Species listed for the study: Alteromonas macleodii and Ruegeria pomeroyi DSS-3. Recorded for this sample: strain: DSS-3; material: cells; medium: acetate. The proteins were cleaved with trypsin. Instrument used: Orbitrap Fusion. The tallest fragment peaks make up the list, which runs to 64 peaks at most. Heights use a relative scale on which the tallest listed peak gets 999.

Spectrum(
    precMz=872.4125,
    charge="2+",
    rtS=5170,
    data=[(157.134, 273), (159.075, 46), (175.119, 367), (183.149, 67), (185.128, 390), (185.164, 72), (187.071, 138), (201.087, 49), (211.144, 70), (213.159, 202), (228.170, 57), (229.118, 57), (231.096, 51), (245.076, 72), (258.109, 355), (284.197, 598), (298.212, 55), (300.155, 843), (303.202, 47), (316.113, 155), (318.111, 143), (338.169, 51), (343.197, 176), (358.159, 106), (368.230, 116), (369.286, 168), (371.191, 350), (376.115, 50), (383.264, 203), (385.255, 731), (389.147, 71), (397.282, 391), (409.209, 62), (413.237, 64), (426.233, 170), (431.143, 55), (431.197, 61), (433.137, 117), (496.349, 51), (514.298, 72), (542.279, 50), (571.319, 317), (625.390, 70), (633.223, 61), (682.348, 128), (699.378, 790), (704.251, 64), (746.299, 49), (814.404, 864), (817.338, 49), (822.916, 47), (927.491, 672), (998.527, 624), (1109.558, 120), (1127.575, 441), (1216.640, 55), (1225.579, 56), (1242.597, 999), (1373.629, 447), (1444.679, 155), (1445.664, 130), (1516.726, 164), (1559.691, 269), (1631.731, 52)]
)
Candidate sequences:
1. IADAMDEAIDQGEPIR (confidence 99%)
PTMs: none
Elemental formula: C72H118N20O28S
Calculated mass: 1742.8145 Da
Precursor mass error: -2.3 ppm
Cleavages seen: 13 of 15
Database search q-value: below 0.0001
Protein's organism: Ruegeria pomeroyi
Peak annotations:
a2 157.13
int. AD-CO 159.08
y1 175.12
int. PI-CO 183.15
b2 185.13
int. AD 187.07
int. EA 201.09
int. PI 211.14
int. ID 229.12
int. DE 245.08
int. ADA 258.11
b3 300.16
int. DEA 316.11
int. DAM 318.11
a4 343.20
y3-NH3 368.23
b4 371.19
int. MDE 376.12
y3 385.26
int. ADAM 389.15
int. DAMD 433.14
y4 514.30
y5 571.32
y6-NH3 682.35
y6 699.38
b7 746.30
y7 814.40
b8 817.34
y8 927.49
y9 998.53
y10-H2O 1109.56
y10 1127.58
y11-NH3 1225.58
y11 1242.60
y12 1373.63
y13 1444.68
y14 1559.69